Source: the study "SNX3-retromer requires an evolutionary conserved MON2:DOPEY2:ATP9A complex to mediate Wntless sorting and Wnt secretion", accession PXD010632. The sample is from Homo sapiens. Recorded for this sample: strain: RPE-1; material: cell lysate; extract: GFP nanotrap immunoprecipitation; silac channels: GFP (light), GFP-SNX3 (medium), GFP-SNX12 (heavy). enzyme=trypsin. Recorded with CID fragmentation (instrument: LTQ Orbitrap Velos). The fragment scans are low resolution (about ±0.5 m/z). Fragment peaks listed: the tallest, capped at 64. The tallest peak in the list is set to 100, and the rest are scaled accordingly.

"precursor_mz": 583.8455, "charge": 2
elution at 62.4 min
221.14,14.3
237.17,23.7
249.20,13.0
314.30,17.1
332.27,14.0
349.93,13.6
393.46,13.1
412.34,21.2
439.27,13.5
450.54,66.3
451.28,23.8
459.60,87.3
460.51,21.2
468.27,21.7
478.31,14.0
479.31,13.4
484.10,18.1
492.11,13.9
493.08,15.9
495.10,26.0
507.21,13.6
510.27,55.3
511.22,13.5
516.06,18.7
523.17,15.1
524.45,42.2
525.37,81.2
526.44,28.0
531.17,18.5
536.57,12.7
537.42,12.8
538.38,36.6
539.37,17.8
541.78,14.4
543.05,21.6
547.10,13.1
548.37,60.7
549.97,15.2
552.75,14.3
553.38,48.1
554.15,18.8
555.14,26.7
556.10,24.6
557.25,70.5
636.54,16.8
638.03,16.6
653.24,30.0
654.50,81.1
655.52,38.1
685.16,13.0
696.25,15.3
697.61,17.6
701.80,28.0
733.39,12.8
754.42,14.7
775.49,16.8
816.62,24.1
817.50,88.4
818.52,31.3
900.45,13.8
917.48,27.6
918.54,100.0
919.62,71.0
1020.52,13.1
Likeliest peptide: FTTYEIR(+6)VK(+4) (99%)
Molecular formula: C48[13C]6H81[2H]4N13O15
Monoisotopic mass: 1165.6740 Da
Mass error: +2.1 ppm
Matched intensity: 36%
Cleavages seen: 7 of 8
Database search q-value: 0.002
Protein: Sorting nexin-3 (SNX3, O60493)
Residues whose order the peaks leave open: V8-K9
Fragment assignments: 918.54 y7, 817.50 y6, 525.37 y4, 654.50 y5, 919.62 y7 13C, 510.27 y8++, 655.52 y5 13C, 818.52 y6 13C, 526.44 y4 13C, 917.48 b7, 412.34 y3, 221.14 a2, 900.45 b7-NH3, 249.20 b2